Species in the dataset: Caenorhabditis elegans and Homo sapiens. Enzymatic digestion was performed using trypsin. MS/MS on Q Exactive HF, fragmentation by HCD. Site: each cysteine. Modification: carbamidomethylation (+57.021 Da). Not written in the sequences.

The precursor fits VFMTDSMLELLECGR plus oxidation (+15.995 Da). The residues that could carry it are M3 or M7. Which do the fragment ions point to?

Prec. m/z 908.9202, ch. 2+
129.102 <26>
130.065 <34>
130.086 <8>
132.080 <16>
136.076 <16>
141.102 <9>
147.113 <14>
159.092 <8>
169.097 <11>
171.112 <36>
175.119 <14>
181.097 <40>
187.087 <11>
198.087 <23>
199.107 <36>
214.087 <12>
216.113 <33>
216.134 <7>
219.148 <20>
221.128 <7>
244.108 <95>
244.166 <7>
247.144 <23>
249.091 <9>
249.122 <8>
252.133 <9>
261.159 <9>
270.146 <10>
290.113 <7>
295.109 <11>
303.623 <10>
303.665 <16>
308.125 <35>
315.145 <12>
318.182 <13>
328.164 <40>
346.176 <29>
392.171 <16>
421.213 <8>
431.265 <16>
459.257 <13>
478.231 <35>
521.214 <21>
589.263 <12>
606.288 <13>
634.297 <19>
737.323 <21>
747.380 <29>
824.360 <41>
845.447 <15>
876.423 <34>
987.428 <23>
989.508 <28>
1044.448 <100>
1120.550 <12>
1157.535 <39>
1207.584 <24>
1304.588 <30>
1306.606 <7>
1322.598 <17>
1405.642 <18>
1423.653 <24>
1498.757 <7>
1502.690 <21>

The modification sits at M3, so the peptide is VFM(ox)TDSMLELLECGR. A fit to y10 at 1207.584, y11 at 1322.598 and y12 at 1423.653 is obtained with M3 and not with M7.

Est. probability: 90%
Fragment matches: 175.119 y1, 219.148 a2, 247.144 b2, 392.171 y3, 521.214 y4, 634.297 y5, 747.380 y6, 876.423 y7, 989.508 y8, 1120.550 y9, 1207.584 y10, 1304.588 y11-H2O, 1322.598 y11, 1405.642 y12-H2O, 1423.653 y12